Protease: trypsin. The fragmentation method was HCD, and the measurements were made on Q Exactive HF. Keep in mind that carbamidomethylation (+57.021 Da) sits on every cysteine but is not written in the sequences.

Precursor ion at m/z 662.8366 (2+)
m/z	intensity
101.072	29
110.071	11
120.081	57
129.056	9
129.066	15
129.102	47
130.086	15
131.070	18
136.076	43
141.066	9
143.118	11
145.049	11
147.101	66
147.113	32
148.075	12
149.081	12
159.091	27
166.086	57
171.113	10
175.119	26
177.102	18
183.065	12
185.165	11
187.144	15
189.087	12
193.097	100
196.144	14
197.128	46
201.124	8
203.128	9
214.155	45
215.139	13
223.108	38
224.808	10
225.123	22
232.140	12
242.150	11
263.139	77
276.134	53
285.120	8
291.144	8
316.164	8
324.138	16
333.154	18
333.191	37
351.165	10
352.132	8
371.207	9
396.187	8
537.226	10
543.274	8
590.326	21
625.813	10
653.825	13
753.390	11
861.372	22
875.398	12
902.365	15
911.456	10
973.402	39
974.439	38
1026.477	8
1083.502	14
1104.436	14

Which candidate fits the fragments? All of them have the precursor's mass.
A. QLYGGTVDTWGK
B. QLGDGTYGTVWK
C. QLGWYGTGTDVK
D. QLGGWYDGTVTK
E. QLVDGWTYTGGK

It's B: QLGDGTYGTVWK.

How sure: 0.90
Ions assigned:
y1 +K 147.113
y2 +W 333.191
y5 +GTV 590.326
y6 +Y 753.390
y8 +GT 911.456
y9 +D 1026.477
y10 +G 1083.502
b2 +QL 242.150
y1-H2O 129.102
y1-NH3 130.086
y2-NH3 316.164
b2-NH3 225.123
b4-H2O 396.187
b9-H2O 875.398
b10-H2O 974.439
a1 101.072
a2 214.155
prec-H2O 2+ 653.825
immonium Y 136.076
immonium W 159.091